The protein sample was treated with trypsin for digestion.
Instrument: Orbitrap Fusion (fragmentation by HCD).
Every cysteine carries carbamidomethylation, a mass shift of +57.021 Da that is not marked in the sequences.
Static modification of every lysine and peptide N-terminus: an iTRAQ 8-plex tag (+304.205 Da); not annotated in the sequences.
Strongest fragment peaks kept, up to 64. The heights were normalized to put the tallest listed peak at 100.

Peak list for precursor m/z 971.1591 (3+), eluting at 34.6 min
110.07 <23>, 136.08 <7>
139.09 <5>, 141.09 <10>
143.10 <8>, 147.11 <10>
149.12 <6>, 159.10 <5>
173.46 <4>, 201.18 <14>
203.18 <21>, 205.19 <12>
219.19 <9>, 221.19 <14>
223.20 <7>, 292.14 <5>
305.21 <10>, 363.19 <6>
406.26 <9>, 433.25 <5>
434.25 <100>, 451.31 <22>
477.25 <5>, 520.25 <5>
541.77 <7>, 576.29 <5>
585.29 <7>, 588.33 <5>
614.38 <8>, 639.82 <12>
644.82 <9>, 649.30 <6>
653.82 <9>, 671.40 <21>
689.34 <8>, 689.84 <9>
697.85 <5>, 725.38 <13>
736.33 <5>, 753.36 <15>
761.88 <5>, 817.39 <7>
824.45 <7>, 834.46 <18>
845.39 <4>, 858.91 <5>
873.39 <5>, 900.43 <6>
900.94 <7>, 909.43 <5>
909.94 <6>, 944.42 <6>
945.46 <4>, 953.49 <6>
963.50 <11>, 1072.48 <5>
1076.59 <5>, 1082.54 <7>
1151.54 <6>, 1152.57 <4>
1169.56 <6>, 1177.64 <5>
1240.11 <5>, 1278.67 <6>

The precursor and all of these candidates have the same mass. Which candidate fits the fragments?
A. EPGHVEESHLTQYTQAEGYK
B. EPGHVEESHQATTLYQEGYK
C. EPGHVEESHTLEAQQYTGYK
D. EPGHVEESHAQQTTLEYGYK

Option: D; peptide: EPGHVEESHAQQTTLEYGYK.

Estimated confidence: confident
Explained peaks:
ion	m/z
b1	434.25
imm. H	110.07
y1	451.31
y3	671.40
y4	834.46
b11²⁺	753.36
b4	725.38
y5	963.50
b9²⁺	653.82
b10²⁺+i	689.84
a1	406.26
b9-H2O²⁺	644.82
b10²⁺	689.34
y2	614.38
b7²⁺	541.77
b5	824.45
b7	1082.54
b12²⁺	817.39
b8²⁺	585.29
imm. Y	136.08
y8	1278.67
b6	953.49
b4²⁺	363.19
b8	1169.56
b8-H2O	1151.54
b8-H2O²⁺	576.29
b14-H2O²⁺	909.43
b13-H2O²⁺	858.91
b6²⁺	477.25
y7	1177.64
y6	1076.59
internal-PGH	292.14
b3	588.33